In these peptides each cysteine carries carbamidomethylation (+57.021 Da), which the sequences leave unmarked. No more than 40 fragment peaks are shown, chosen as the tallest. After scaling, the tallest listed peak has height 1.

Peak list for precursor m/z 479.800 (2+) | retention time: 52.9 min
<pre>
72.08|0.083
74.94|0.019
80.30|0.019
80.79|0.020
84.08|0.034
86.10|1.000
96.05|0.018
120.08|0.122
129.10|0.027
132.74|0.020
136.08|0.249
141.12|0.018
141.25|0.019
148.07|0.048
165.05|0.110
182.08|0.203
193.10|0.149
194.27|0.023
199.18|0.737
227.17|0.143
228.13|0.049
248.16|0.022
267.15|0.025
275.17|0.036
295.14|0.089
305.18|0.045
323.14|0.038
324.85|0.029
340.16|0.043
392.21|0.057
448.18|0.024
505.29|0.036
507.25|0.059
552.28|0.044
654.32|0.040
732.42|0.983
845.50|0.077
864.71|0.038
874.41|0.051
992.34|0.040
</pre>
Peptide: LLGGLLSGTK (99%)
PTMs: none | Calculated mass: 957.5859 Da | Cleavages seen: 6 of 9 | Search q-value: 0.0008 | From protein: Jacalin-type lectin domain-containing protein (GSPATT00005753001, A0BVE0) | Taxon: Paramecium tetraurelia | Neutral mass: 957.585 Da
Marked peaks:
imm L/I: 86.10
y8: 732.42
a2: 199.18
b2: 227.17
y9: 845.50
y4: 392.21
LGG internal: 228.13
y3: 305.18
y5: 505.29
imm K-NH3: 84.08
y1-H2O: 129.10
y2: 248.16

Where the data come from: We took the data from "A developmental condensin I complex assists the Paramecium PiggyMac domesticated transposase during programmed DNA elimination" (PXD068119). This one is from Paramecium tetraurelia. Protease: trypsin. Run on timsTOF Pro 2.